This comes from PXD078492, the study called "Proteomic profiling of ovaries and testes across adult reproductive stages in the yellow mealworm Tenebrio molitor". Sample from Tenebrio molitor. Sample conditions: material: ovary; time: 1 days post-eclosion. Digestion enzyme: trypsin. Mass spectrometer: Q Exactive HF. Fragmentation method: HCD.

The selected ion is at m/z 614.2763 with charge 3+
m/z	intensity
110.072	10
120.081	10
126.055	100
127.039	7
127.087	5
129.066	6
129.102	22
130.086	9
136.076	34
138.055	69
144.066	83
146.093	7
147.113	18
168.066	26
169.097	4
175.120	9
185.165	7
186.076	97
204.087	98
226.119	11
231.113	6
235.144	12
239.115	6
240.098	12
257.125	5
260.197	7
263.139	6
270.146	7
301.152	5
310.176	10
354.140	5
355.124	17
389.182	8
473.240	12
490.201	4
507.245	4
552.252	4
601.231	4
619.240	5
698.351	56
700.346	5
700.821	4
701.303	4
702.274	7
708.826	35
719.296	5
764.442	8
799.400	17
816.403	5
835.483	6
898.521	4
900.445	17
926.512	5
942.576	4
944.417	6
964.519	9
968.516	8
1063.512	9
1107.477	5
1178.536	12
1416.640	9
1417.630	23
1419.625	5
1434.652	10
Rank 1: QQDYTTPQYYK plus O-linked sugar of composition HexNAc2 (+406.159 Da), site not determined
P(correct): 0.90
Measured neutral mass: 1839.807 Da
Fragment annotation:
110.072	10	?
120.081	10	?
126.055	100	?
127.039	7	?
127.087	5	?
129.066	6	?
129.102	22	y1-H2O
130.086	9	y1-NH3
136.076	34	Imm-Y
138.055	69	HexNAc fragment oxonium
144.066	83	HexNAc fragment oxonium
146.093	7	?
147.113	18	y1
168.066	26	HexNAc-2H2O oxonium
169.097	4	?
175.120	9	?
185.165	7	?
186.076	97	HexNAc-H2O oxonium
204.087	98	HexNAc oxonium
226.119	11	internal-PQ
231.113	6	?
235.144	12	?
239.115	6	b2-H2O
240.098	12	b2-NH3
257.125	5	b2
260.197	7	?
263.139	6	?
270.146	7	?
301.152	5	y4++
310.176	10	y2
354.140	5	b3-H2O
355.124	17	b3-NH3
389.182	8	internal-PQY
473.240	12	y3
490.201	4	?
507.245	4	?
552.252	4	?
601.231	4	?
619.240	5	b5-NH3
698.351	56	y5
700.346	5	?
700.821	4	?
701.303	4	?
702.274	7	?
708.826	35	?
719.296	5	b6-H2O
764.442	8	?
799.400	17	y6
816.403	5	?
835.483	6	?
898.521	4	?
900.445	17	y7
926.512	5	?
942.576	4	?
944.417	6	b8-H2O
964.519	9	?
968.516	8	?
1063.512	9	y8
1107.477	5	b9-H2O
1178.536	12	y9
1416.640	9	?
1417.630	23	?
1419.625	5	?
1434.652	10	Y0